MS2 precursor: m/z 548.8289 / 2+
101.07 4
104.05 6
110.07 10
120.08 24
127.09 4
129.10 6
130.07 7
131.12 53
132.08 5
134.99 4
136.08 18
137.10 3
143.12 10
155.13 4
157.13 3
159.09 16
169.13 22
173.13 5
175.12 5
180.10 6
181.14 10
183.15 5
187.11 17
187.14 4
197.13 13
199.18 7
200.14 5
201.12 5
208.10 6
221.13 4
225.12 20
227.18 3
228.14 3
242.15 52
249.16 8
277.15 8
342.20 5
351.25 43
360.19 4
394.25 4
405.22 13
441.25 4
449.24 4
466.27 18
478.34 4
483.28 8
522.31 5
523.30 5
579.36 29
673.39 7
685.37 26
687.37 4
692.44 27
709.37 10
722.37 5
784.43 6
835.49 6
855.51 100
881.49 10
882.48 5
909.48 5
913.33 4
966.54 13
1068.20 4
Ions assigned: 181.14 (y1), 351.25 (y3), 466.27 (y4), 579.36 (y5), 692.44 (y6), 855.51 (y7), 242.15 (b2), 405.22 (b3), 221.13 (y2-NH3), 449.24 (y4-NH3), 966.54 (y8-NH3), 483.28 (y8-H2O++), 225.12 (b2-NH3), 199.18 (internal LI-CO), 227.18 (internal LI), 249.16 (internal YL-CO), 277.15 (internal YL), 342.20 (internal LID), 101.07 (imm(Q)), 136.08 (imm(Y))
Rank 1: LQYLIDLGR[Label:13C(6)] - very high, 99%
Modifications: a heavy SILAC label on R9
Formula: C44[13C]6H83N13O14
Monoisotopic mass: 1095.6384 Da
Explained intensity: 52%
Bonds covered: 6 of 8
Source protein: Large ribosomal subunit protein uL15m (MRPL15, Q9P015)
Observed mass: 1095.643 Da
Order not fixed by the main ion series: L1-Q2, L7-G8

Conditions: Origin (species): Homo sapiens. Conditions of this sample: strain: SNU-16; material: cells; health: stomach cancer; fraction: fraction 6. Digestion of the proteins employed trypsin. Fragment spectra were generated by HCD and measured on Q Exactive.